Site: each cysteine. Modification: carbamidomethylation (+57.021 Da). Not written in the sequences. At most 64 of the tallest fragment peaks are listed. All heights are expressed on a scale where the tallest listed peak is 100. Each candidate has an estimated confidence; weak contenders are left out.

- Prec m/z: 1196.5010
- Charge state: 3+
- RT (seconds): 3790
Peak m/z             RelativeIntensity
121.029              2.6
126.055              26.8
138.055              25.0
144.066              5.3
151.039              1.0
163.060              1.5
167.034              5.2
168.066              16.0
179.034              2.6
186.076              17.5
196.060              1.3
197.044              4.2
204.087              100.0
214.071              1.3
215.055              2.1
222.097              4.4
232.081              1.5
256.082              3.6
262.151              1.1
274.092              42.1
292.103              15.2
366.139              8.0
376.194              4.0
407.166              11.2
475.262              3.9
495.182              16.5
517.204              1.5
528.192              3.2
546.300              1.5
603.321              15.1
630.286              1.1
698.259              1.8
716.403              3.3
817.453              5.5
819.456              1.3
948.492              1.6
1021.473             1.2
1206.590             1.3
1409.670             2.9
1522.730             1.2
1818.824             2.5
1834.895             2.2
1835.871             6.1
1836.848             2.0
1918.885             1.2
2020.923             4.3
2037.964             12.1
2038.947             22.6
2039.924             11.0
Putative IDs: {"WTNDLGSN[Glycan:HexNAc4Hex4NeuAc1]MTIGAVNSR": "fairly high, 90%"}
Modifications: an N-glycan of composition HexNAc4Hex4NeuAc1 on N8
Molecular formula: C143H231N29O75S
Theoretical neutral mass: 3586.4874 Da
Mass error: -1.7 ppm
Share of listed intensity explained: 70%
Cleavages seen: 10 of 16
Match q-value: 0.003
Organism: Gallus gallus
Neutral mass: 3586.481 Da
Order not fixed by the main ion series: W1-D4, G6-N8, S16-R17
Fragment matches: 262.151 -> y2 +SR, 376.194 -> y3 +N, 475.262 -> y4 +V, 546.300 -> y5 +A, 603.321 -> y6 +G, 716.403 -> y7 +I, 817.453 -> y8 +T, 948.492 -> y9 +M, 1206.590 -> y12 +GSN, 517.204 -> b4, 630.286 -> b5 +L, 138.055 -> oxonium HexNAc fragment, 144.066 -> oxonium HexNAc fragment, 168.066 -> oxonium HexNAc-2H2O, 186.076 -> oxonium HexNAc-H2O, 204.087 -> oxonium HexNAc, 274.092 -> oxonium NeuAc-H2O, 292.103 -> oxonium NeuAc, 366.139 -> oxonium HexHexNAc, 528.192 -> oxonium Hex2HexNAc, 1835.871 -> Y0, 2038.947 -> Y1

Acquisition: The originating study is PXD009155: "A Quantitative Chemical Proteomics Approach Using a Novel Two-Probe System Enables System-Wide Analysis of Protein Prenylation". Species in the dataset: Homo sapiens and Mus musculus. The proteins were cleaved with trypsin. Analysis was carried out on Q Exactive.